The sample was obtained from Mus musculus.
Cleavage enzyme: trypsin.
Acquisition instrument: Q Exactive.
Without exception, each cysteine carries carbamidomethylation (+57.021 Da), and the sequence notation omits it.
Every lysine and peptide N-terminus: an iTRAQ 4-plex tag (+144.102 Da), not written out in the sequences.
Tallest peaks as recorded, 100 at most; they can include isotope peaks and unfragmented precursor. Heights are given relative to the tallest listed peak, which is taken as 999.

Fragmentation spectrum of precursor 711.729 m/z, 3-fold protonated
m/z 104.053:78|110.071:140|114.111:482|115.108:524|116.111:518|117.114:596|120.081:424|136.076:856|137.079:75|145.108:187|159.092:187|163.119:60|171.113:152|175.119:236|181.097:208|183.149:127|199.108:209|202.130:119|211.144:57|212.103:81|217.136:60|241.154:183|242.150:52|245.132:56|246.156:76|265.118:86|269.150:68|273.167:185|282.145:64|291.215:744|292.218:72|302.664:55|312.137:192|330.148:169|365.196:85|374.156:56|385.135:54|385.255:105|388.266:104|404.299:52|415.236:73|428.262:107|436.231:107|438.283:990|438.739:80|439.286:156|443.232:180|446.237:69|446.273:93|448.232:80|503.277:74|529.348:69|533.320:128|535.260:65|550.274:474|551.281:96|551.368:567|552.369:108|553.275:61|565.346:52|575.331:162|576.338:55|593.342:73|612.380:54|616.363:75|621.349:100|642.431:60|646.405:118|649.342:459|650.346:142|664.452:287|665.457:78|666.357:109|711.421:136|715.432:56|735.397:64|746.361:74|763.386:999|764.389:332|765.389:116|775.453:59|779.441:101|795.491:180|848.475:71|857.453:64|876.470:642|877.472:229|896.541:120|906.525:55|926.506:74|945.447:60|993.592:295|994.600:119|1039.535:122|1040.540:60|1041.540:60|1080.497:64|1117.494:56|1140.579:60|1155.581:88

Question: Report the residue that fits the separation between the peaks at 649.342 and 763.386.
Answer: The residue mass of asparagine (N) is 114.043, which matches the gap of 114.044.

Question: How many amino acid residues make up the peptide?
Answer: Length: 15 residues.

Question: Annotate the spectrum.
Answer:
Imm-M 104.053
reporter 114.111
reporter 115.108
reporter 116.111
reporter 117.114
Imm-F 120.081
Imm-Y 136.076
Imm-Y 13C 137.079
intact tag 145.108
internal TP-CO 171.113
internal TP-H2O 181.097
internal TP 199.108
internal ML-CO 217.136
internal ML 245.132
internal YT 265.118
b1 273.167
y1 291.215
y1 13C 292.218
internal PTM-H2O 312.137
internal PTM 330.148
b2 436.231
y2 438.283
y2 13C 439.286
internal PTML 443.232
b3 550.274
b3 13C 551.281
y3 551.368
y3 13C 552.369
a4 621.349
b4 649.342
b4 13C 650.346
y4 664.452
y4 13C 665.457
b5-NH3 746.361
b5 763.386
b5 13C 764.389
b5 13C2 765.389
y5 795.491
a6 848.475
b6 876.470
b6 13C 877.472
y6 896.541
y7 993.592
y7 13C 994.600
b7 1039.535
b7 13C 1040.540
b7 13C2 1041.540
b8 1140.579

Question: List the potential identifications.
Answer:
* QYNVNLYTPTMLIFK, 99%

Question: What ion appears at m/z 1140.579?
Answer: Identity of m/z 1140.579: b8 - the first 8 residues (QYNVNLYT), charge 1+.

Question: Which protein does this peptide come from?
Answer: DnaJ homolog subfamily C member 16 (Dnajc16, Q80TN4), residues 314 to 328.